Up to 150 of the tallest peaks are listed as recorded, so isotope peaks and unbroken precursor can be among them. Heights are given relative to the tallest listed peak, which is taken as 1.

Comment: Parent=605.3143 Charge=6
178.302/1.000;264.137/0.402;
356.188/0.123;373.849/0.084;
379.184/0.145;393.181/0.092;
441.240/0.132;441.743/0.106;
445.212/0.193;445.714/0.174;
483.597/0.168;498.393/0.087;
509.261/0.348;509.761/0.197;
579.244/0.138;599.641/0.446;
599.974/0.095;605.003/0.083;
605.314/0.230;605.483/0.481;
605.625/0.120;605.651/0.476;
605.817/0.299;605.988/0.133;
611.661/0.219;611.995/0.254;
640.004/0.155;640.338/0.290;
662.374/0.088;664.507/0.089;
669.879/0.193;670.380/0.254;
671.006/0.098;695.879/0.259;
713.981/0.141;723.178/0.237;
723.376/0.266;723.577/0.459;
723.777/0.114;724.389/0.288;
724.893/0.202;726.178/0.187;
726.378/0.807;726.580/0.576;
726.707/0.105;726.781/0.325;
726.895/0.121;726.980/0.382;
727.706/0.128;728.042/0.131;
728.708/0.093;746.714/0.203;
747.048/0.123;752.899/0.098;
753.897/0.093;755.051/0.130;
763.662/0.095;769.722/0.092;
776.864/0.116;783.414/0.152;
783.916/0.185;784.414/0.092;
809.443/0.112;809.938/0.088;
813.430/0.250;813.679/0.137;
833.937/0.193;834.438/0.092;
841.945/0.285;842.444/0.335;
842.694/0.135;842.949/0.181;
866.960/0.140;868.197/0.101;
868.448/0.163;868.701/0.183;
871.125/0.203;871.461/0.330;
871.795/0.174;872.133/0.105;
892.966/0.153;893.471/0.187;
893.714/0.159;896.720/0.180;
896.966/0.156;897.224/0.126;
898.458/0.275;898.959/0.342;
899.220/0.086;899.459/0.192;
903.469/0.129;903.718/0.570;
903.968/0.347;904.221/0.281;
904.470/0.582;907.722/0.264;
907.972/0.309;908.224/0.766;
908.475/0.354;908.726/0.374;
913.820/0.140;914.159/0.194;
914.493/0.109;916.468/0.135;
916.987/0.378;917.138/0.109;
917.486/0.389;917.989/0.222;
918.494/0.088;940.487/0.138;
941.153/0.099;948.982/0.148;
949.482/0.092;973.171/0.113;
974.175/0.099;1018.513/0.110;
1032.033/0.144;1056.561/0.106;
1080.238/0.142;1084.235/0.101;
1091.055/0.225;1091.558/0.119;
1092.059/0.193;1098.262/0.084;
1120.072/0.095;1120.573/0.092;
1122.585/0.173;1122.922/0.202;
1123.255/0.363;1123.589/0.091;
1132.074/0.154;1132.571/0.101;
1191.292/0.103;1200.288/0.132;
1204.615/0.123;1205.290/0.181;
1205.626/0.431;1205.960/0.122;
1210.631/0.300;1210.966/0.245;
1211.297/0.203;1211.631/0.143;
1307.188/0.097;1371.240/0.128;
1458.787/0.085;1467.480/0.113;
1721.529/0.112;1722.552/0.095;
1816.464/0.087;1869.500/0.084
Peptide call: M[Oxidation]VEADRPGKLFIGGLNTETNEKALEAVFGKYGR
Reliability: high
Mods: oxidation on M1
Chemical formula: C160H256N44O50S
Calculated monoisotopic mass: 3625.8563 Da
Intensity explained: 32%
Backbone bonds with an ion: 16 of 32
Species: Homo sapiens
Stretches of unproven order: M1-V2, A4-D5, R6-G8, L10-I12, N20-E25, A26-V27, F28-K30, Y31-R33
Peak labels: 264.137 is c2; 356.188 is z6 2+; 379.184 is z3; 393.181 is c3; 441.240 is z8 2+; 441.743 is z8 2+ isotope; 445.212 is c8 2+; 445.714 is c8 2+ isotope; 509.261 is c9 2+; 509.761 is c9 2+ isotope; 579.244 is c5; 605.314 is precursor 6+; 605.483 is precursor 6+ isotope; 605.651 is precursor 6+ 2nd isotope; 605.817 is precursor 6+ 3rd isotope; 611.661 is c17 3+; 611.995 is c17 3+ isotope; 671.006 is z18 3+; 695.879 is c12 2+; 726.178 is precursor 5+; 727.706 is z20 3+; 728.042 is z20 3+ isotope; 746.714 is z21 3+; 747.048 is z21 3+ isotope; 752.899 is c14 2+; 783.414 is z14 2+; 783.916 is z14 2+ isotope; 784.414 is z14 2+ 2nd isotope; 809.443 is c15 2+; 809.938 is c15 2+ isotope; 833.937 is z15 2+; 834.438 is z15 2+ isotope; 871.125 is z24 3+; 871.461 is z24 3+ isotope; 871.795 is z24 3+ 2nd isotope; 872.133 is z24 3+ 3rd isotope; 913.820 is z25 3+; 914.159 is z25 3+ isotope; 914.493 is z25 3+ 2nd isotope; 916.468 is c25 3+; 916.987 is c17 2+; 917.486 is c17 2+ isotope; 917.989 is c17 2+ 2nd isotope; 918.494 is c17 2+ 3rd isotope; 948.982 is z17 2+; 949.482 is z17 2+ isotope; 973.171 is c27 3+; 1032.033 is c19 2+; 1091.055 is z20 2+; 1091.558 is z20 2+ isotope; 1092.059 is z20 2+ 2nd isotope

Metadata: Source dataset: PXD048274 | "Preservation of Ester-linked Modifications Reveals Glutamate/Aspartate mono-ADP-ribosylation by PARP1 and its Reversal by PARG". Species sampled: Homo sapiens. The sample: strain: U2OS; material: cells; genotype: HPF1 knockout; treatment: hydrogen peroxide; dose: 2 mM; time: 10 min; extract: whole cell lysate, mono-ADP-ribose peptide enrichment. Digestion: trypsin. The instrument in this experiment was Orbitrap Fusion Lumos; ions were fragmented by ETD.